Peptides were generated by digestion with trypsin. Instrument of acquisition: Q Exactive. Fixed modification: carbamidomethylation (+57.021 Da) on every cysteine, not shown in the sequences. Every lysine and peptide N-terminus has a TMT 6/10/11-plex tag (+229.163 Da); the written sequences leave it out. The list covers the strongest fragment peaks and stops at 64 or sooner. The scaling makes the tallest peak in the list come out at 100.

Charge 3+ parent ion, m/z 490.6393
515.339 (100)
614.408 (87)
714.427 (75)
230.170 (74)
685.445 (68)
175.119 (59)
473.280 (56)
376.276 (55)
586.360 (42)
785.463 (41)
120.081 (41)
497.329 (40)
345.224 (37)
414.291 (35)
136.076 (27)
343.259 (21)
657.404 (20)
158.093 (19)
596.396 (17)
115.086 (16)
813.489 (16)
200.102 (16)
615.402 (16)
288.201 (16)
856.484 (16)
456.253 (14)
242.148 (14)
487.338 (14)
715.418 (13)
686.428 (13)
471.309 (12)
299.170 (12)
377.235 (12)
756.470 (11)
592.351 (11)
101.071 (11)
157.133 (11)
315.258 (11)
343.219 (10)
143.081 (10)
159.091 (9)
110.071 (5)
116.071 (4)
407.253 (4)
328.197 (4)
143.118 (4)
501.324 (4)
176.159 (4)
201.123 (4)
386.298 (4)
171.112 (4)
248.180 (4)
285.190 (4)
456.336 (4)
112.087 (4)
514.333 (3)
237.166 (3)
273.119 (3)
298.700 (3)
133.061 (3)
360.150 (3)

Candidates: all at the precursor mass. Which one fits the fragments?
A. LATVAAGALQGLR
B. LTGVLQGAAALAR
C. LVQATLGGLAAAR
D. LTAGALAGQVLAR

A, which is LATVAAGALQGLR. b and y ion matches: 15 for A, 3 for B, 3 for C and 6 for D.

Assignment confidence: 99%
Fragment assignments: 101.071 -> imm Q, 112.087 -> imm R-NH3, 115.086 -> internal AA-CO, 143.081 -> internal AA, 143.118 -> internal VA-CO, 158.093 -> y1-NH3, 171.112 -> internal VA, 175.119 -> y1, 200.102 -> internal AAG, 201.123 -> internal TV, 230.170 -> tag ion, 242.148 -> internal LQ, 288.201 -> y2, 299.170 -> internal LQG, 315.258 -> a1, 328.197 -> y3-NH3, 343.259 -> b1, 345.224 -> y3, 386.298 -> a2, 414.291 -> b2, 456.253 -> y4-NH3, 473.280 -> y4, 487.338 -> a3, 497.329 -> b3-H2O, 515.339 -> b3, 586.360 -> y5, 596.396 -> b4-H2O, 614.408 -> b4, 657.404 -> y6, 685.445 -> b5, 714.427 -> y7, 756.470 -> b6, 785.463 -> y8, 813.489 -> b7